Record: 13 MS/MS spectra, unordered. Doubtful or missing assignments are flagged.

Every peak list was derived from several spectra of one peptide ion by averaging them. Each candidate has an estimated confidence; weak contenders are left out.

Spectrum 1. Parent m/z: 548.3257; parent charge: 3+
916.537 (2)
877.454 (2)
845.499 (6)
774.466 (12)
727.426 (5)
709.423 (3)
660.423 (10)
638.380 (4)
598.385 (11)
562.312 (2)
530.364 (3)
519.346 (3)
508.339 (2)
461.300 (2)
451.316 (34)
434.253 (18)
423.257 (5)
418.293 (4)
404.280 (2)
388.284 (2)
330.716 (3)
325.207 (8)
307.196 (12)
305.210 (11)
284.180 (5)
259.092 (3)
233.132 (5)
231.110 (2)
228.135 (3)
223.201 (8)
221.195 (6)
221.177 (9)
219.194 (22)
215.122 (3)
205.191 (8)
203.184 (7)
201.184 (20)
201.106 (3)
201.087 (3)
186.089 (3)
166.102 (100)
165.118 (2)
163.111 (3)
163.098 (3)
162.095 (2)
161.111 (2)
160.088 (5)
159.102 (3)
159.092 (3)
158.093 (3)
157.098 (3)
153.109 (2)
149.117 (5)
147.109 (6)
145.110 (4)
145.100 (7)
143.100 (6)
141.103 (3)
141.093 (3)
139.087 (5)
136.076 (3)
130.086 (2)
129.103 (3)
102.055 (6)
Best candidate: [iTRAQ8plex]-ELINAAEFK[iTRAQ8plex] (prob. 0.99)
Peak identities:
m/z 451.316: y1
m/z 434.253: b1
m/z 774.466: b4
m/z 598.385: y2
m/z 305.210: tag ion
m/z 660.423: b3
m/z 102.055: imm E
m/z 845.499: b5
m/z 727.426: y3
m/z 519.346: a2
m/z 709.423: y3-H2O
m/z 916.537: b6

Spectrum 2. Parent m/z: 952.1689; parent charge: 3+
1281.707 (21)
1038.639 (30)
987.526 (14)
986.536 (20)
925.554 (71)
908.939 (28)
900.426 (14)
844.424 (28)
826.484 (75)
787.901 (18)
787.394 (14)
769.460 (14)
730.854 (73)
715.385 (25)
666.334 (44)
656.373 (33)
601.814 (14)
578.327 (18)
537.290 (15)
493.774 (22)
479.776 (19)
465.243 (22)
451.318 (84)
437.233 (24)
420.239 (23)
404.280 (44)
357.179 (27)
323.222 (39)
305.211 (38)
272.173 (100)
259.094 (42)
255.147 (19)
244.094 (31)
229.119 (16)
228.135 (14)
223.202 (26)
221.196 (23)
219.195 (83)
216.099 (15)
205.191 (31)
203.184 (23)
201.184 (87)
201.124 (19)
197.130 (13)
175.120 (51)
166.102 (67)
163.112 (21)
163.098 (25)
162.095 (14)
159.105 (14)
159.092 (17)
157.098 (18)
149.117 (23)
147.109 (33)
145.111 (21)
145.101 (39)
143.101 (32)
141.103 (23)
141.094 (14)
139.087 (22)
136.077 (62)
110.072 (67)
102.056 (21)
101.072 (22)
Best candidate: [iTRAQ8plex]-C[Carbamidomethyl]LHTGISEEELNEIVGLGVVEPR (prob. 0.99)
Peak identities:
m/z 272.173: y2
m/z 826.484: y8
m/z 730.854: b10²⁺
m/z 925.554: y9
m/z 110.072: imm H
m/z 175.120: y1
m/z 666.334: b9²⁺
m/z 259.094: internal-EE
m/z 305.211: tag ion
m/z 656.373: y6
m/z 244.094: internal-NE
m/z 1038.639: y10
m/z 844.424: b12²⁺
m/z 908.939: b13²⁺
m/z 357.179: internal-ELN
m/z 715.385: b3
m/z 437.233: b5²⁺
m/z 493.774: b6²⁺
m/z 465.243: b1
m/z 102.056: imm E
m/z 1281.707: y12
m/z 986.536: b6
m/z 201.124: internal-IS
m/z 255.147: y2-NH3
m/z 578.327: b2
m/z 157.098: internal-VG
m/z 787.901: b11²⁺ isotope
m/z 229.119: internal-VE
m/z 216.099: internal-NE-CO
m/z 537.290: b7²⁺
m/z 228.135: internal-LN
m/z 900.426: b13-NH3²⁺
m/z 987.526: b6 isotope
m/z 787.394: b11²⁺
m/z 769.460: y7
m/z 601.814: b8²⁺

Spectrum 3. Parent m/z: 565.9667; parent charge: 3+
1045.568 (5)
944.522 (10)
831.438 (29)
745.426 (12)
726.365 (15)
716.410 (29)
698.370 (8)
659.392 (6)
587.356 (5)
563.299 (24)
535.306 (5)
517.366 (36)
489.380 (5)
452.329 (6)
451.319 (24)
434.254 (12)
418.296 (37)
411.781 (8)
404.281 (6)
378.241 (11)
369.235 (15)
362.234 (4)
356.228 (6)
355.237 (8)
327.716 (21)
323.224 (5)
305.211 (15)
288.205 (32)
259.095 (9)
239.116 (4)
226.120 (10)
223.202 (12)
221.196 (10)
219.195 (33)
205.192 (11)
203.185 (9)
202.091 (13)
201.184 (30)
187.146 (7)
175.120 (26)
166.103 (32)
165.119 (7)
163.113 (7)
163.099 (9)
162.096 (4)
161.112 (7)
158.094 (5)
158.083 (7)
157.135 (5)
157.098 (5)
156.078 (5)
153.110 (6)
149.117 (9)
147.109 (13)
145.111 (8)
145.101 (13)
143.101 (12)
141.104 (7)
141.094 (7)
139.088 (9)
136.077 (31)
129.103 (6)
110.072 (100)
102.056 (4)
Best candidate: [iTRAQ8plex]-EEYPQSAAIDLR (prob. 0.99)
Peak identities:
m/z 288.205: y2
m/z 136.077: imm Y
m/z 175.120: y1
m/z 563.299: b2
m/z 305.211: tag ion
m/z 726.365: b3
m/z 434.254: b1
m/z 745.426: y7
m/z 698.370: a3
m/z 158.094: y1-NH3
m/z 587.356: y5
m/z 535.306: a2
m/z 102.056: imm E

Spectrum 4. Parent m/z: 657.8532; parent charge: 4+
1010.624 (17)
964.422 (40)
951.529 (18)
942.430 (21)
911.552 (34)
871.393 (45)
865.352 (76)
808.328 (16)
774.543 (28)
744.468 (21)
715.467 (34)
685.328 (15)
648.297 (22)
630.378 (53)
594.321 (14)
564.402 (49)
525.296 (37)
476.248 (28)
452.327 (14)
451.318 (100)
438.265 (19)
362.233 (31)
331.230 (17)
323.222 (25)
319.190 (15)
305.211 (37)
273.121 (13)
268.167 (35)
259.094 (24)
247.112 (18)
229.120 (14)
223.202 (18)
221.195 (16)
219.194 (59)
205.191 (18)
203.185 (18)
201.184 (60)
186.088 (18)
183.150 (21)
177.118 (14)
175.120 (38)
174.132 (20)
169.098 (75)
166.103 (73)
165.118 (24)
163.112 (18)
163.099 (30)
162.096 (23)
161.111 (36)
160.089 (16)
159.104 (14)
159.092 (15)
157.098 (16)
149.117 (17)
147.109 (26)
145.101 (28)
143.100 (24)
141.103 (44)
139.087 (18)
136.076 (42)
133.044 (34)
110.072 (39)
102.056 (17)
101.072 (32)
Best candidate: [iTRAQ8plex]-GYC[Carbamidomethyl]ADAASGQLDLNNPLIK[iTRAQ8plex] (prob. 0.90)
Peak identities:
m/z 451.318: y1
m/z 564.402: y2
m/z 871.393: b5
m/z 136.076: imm Y
m/z 305.211: tag ion
m/z 525.296: b2
m/z 133.044: imm C(cam)
m/z 101.072: imm Q
m/z 362.233: b1
m/z 774.543: y4
m/z 942.430: b6
m/z 685.328: b3
m/z 452.327: y1 isotope

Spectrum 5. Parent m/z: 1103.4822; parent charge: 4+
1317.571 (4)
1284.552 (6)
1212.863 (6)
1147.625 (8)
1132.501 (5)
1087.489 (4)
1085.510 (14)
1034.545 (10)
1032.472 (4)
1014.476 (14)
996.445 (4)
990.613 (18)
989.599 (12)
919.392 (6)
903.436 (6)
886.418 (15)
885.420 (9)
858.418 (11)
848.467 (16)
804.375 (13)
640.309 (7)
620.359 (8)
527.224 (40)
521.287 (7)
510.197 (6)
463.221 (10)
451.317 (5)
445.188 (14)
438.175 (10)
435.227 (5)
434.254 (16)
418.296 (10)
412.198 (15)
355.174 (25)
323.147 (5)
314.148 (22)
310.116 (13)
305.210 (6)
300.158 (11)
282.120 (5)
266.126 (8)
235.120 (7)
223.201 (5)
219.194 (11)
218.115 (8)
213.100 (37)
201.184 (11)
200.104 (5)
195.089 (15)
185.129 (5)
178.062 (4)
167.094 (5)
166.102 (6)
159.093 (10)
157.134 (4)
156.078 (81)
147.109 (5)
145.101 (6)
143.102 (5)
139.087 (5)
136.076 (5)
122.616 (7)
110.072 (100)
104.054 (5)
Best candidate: [iTRAQ8plex]-ESVVEWLMTNHPHDC[Carbamidomethyl]PVC[Carbamidomethyl]EEGGNC[Carbamidomethyl]HLQDMTVMTGH (prob. 0.90)
Peak identities:
m/z 110.072: imm H
m/z 156.078: y1
m/z 213.100: y2
m/z 314.148: y3
m/z 434.254: b1
m/z 848.467: b5
m/z 195.089: y2-H2O
m/z 445.188: y4
m/z 159.093: imm W
m/z 1034.545: b6
m/z 1147.625: b7
m/z 620.359: b3
m/z 235.120: internal-HP
m/z 521.287: b2
m/z 305.210: tag ion
m/z 104.054: imm M
m/z 323.147: y6²⁺
m/z 1132.501: y10

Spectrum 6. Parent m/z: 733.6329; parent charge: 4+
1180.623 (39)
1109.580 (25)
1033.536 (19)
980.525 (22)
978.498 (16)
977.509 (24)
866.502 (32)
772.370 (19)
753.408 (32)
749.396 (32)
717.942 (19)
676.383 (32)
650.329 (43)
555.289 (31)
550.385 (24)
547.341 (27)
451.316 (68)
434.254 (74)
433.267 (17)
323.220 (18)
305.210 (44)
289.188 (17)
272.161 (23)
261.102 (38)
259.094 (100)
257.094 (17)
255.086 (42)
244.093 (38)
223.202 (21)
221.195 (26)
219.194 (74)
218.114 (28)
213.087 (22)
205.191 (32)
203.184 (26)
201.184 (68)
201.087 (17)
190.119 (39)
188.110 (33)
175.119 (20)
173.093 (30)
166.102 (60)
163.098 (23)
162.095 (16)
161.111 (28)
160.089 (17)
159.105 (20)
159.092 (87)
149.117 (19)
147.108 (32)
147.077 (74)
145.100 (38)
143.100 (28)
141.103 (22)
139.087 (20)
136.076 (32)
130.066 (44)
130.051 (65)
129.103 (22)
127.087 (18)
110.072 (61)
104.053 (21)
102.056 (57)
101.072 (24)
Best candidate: [iTRAQ8plex]-ESEVIDWQDHILNK[iTRAQ8plex]PDWAQ (prob. 0.90)
Peak identities:
m/z 159.092: imm W
m/z 147.077: y1
m/z 434.254: b1
m/z 130.051: y1-NH3
m/z 110.072: imm H
m/z 102.056: imm E
m/z 305.210: tag ion
m/z 650.329: b3
m/z 749.396: b4
m/z 218.114: y2
m/z 977.509: b6
m/z 101.072: imm Q
m/z 772.370: b10²⁺
m/z 201.087: y2-NH3
m/z 978.498: b6 isotope

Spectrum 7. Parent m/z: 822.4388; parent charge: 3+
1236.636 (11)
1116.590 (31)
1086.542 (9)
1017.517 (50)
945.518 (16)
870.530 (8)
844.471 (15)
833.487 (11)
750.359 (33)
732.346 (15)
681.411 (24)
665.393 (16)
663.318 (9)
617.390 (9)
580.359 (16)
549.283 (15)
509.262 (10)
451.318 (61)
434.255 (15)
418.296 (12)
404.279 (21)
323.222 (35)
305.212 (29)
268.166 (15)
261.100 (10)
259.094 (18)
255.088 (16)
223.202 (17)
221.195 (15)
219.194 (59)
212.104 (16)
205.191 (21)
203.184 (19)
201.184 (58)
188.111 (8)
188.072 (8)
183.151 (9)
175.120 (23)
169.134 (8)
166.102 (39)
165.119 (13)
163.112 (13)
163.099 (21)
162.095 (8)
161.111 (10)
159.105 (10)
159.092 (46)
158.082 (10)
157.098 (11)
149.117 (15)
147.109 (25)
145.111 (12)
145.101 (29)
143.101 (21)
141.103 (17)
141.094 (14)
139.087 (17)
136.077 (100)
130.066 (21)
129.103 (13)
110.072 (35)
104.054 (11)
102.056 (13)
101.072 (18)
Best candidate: [iTRAQ8plex]-EDNSPLGVIGSFTYTEK[iTRAQ8plex] (prob. 0.99)
Peak identities:
m/z 136.077: imm Y
m/z 451.318: y1
m/z 1017.517: b7
m/z 750.359: b4
m/z 1116.590: b8
m/z 305.212: tag ion
m/z 681.411: y3
m/z 580.359: y2
m/z 945.518: y5
m/z 844.471: y4
m/z 434.255: b1
m/z 732.346: b4-H2O
m/z 268.166: internal-PLG
m/z 549.283: b2
m/z 102.056: imm E
m/z 1236.636: y8
m/z 663.318: b3

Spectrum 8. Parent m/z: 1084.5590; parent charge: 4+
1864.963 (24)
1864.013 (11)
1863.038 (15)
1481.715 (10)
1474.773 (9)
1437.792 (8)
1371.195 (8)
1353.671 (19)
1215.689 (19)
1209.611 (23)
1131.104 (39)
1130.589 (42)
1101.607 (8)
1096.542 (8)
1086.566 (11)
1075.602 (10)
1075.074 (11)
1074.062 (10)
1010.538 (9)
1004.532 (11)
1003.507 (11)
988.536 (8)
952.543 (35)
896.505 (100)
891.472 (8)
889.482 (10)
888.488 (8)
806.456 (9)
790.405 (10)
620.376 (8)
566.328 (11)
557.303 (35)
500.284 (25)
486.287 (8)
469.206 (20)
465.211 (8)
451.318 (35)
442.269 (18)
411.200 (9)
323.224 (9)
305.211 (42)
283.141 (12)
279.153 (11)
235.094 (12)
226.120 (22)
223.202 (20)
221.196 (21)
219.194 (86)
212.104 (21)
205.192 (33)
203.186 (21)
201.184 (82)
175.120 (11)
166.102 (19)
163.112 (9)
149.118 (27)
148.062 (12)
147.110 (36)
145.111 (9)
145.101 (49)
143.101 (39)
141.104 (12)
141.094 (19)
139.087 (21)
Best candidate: [iTRAQ8plex]-HDFIAN[Deamidated]GGELK[iTRAQ8plex]PQENPNAQAIQDDLK[iTRAQ8plex]DIDSE (prob. 0.90)
Peak identities:
m/z 896.505: b11²⁺
m/z 305.211: tag ion
m/z 1130.589: b15²⁺
m/z 1131.104: b15²⁺ isotope
m/z 557.303: b2
m/z 1864.963: y14
m/z 469.206: internal-PQEN
m/z 1353.671: y9
m/z 442.269: b1
m/z 148.062: y1
m/z 283.141: internal-PNA
m/z 235.094: y2
m/z 1003.507: b6
m/z 1086.566: y17-H2O²⁺
m/z 279.153: b2²⁺
m/z 1481.715: y10
m/z 411.200: internal-PNAQ
m/z 1010.538: y6
m/z 1371.195: b20²⁺
m/z 888.488: b5

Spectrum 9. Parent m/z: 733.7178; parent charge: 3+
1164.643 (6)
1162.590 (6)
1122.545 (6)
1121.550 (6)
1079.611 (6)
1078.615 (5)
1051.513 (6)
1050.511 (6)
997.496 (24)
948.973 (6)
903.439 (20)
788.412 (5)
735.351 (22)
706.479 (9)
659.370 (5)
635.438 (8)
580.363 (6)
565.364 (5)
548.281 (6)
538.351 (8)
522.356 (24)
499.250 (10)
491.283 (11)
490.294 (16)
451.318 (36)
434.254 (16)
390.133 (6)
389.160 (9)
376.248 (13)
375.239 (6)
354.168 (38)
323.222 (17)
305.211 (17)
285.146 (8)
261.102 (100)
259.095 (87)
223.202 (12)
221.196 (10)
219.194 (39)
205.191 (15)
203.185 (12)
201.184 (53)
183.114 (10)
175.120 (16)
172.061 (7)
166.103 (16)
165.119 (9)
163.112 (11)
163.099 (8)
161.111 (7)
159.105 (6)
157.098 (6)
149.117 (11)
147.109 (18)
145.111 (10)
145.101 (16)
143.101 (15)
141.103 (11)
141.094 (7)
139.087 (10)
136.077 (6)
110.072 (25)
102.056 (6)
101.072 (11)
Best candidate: [iTRAQ8plex]-EGPAEDFAN[Deamidated]QEAIAK[iTRAQ8plex] (prob. 0.99)
Peak identities:
m/z 451.318: y1
m/z 522.356: y2
m/z 903.439: b6
m/z 305.211: tag ion
m/z 434.254: b1
m/z 491.283: b2
m/z 101.072: imm Q
m/z 706.479: y4
m/z 635.438: y3
m/z 1051.513: b7 isotope
m/z 1122.545: b8 isotope
m/z 1079.611: y7 isotope
m/z 1050.511: b7
m/z 1121.550: b8
m/z 102.056: imm E
m/z 659.370: b4
m/z 1078.615: y7
m/z 788.412: b5

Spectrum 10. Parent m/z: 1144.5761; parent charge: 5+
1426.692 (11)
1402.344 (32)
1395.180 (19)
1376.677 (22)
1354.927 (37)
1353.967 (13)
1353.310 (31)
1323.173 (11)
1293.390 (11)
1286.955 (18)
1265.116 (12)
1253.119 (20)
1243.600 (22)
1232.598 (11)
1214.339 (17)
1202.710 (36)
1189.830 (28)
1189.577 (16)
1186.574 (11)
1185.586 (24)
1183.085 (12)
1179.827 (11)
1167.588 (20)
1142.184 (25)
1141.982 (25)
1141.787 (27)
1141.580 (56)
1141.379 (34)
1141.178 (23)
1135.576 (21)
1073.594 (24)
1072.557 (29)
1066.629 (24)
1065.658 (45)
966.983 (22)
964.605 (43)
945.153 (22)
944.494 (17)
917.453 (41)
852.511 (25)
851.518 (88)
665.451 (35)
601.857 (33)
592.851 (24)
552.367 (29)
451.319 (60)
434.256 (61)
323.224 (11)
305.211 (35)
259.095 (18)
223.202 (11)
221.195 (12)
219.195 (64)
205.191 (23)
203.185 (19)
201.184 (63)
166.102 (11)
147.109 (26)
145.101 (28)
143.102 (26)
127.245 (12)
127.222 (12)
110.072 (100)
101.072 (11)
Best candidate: [iTRAQ8plex]-FREIC[Carbamidomethyl]EIC[Carbamidomethyl]AAYDVSLSLGDGLRPGSIQDAN[Deamidated]DEAQFAELHTLGELTK[iTRAQ8plex] (prob. 0.60)
Peak identities:
m/z 110.072: imm H
m/z 851.518: y5
m/z 451.319: y1
m/z 1141.580: precursor-NH3⁵⁺ 2nd isotope
m/z 1065.658: y7
m/z 964.605: y6
m/z 1202.710: y8
m/z 305.211: tag ion
m/z 665.451: y3
m/z 1141.379: precursor-NH3⁵⁺ isotope
m/z 601.857: y8²⁺
m/z 1072.557: y27³⁺
m/z 552.367: y2
m/z 1141.787: precursor-NH3⁵⁺ 3rd isotope
m/z 852.511: y5 isotope
m/z 592.851: y8-H2O²⁺
m/z 1141.178: precursor-NH3⁵⁺
m/z 1243.600: b31³⁺
m/z 1186.574: b18-NH3²⁺
m/z 101.072: imm Q

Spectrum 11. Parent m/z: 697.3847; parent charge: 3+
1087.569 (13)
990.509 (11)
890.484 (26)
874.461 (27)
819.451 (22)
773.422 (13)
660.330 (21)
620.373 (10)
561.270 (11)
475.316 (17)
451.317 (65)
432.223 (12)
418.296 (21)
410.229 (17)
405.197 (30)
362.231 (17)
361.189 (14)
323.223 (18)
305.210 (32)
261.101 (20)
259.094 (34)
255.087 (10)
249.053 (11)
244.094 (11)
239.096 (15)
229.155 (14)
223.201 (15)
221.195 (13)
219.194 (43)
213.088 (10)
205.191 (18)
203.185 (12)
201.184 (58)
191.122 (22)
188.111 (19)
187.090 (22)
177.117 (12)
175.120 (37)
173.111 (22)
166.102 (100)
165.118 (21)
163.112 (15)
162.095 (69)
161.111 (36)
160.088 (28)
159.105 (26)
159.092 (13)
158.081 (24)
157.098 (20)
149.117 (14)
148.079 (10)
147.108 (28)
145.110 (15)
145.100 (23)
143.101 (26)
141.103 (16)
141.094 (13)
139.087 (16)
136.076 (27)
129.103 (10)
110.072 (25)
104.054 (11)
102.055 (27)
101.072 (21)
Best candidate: [iTRAQ8plex]-GLTNEALNVTLVEAGER (prob. 0.99)
Peak identities:
m/z 175.120: y1
m/z 305.210: tag ion
m/z 102.055: imm E
m/z 874.461: y8
m/z 890.484: b6
m/z 819.451: b5
m/z 660.330: y6
m/z 362.231: b1
m/z 475.316: b2
m/z 361.189: y3
m/z 773.422: y7
m/z 1087.569: y10
m/z 432.223: y4
m/z 561.270: y5

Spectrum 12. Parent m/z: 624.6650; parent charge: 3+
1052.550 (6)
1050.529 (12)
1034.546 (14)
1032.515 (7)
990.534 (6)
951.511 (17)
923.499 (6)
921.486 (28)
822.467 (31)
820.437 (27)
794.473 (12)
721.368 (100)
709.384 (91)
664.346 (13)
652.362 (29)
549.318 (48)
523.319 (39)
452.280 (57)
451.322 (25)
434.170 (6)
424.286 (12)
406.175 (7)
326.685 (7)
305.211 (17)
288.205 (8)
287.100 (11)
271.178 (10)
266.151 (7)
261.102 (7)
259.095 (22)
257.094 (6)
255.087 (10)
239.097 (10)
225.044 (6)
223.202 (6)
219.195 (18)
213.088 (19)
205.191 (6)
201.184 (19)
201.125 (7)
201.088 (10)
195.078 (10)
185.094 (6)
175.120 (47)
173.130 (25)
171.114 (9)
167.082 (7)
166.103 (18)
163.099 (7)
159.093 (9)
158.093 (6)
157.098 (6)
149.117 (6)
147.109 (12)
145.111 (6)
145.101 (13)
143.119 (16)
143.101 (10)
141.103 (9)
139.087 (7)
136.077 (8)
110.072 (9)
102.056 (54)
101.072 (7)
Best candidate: [iTRAQ8plex]-FAEGLETVGDNFLR (prob. 0.99)
Peak identities:
m/z 721.368: y6
m/z 709.384: b4
m/z 452.280: b1
m/z 102.056: imm E
m/z 549.318: y4
m/z 175.120: y1
m/z 523.319: b2
m/z 822.467: b5
m/z 652.362: b3
m/z 921.486: y8
m/z 820.437: y7
m/z 173.130: internal-TV-CO
m/z 951.511: b6
m/z 305.211: tag ion
m/z 143.119: internal-GL-CO
m/z 1034.546: b7-H2O
m/z 664.346: y5
m/z 1050.529: y9
m/z 794.473: a5
m/z 424.286: a1
m/z 287.100: internal-GDN
m/z 201.088: internal-AE
m/z 271.178: y2-NH3
m/z 171.114: internal-GL
m/z 288.205: y2
m/z 1032.515: y9-H2O
m/z 201.125: internal-TV
m/z 158.093: y1-NH3
m/z 434.170: internal-GDNF
m/z 157.098: internal-VG

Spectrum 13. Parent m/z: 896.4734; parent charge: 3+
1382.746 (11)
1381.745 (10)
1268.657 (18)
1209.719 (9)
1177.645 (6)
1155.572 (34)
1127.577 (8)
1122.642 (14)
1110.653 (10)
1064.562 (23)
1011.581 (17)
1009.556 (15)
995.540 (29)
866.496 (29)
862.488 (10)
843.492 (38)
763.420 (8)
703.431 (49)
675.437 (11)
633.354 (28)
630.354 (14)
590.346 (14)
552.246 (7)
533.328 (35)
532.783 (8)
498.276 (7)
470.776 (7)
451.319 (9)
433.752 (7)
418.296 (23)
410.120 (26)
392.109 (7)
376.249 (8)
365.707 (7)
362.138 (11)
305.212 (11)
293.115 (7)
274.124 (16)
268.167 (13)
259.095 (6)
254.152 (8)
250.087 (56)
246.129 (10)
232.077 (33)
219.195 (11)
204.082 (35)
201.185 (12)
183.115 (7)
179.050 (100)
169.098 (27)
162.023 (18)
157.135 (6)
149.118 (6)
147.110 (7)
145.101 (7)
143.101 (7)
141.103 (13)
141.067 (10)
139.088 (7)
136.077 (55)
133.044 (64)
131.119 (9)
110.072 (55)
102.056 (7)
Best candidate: [iTRAQ8plex]-AAGEPLPAVVPAGPDNPMGLYALY (prob. 0.90)
Peak identities:
m/z 136.077: imm Y
m/z 843.492: b6
m/z 633.354: b4
m/z 1011.581: b8
m/z 305.212: tag ion
m/z 1110.653: b9
m/z 1209.719: b10
m/z 376.249: b1
m/z 102.056: imm E

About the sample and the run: Organism(s): Escherichia coli. Fragment ions were generated by HCD.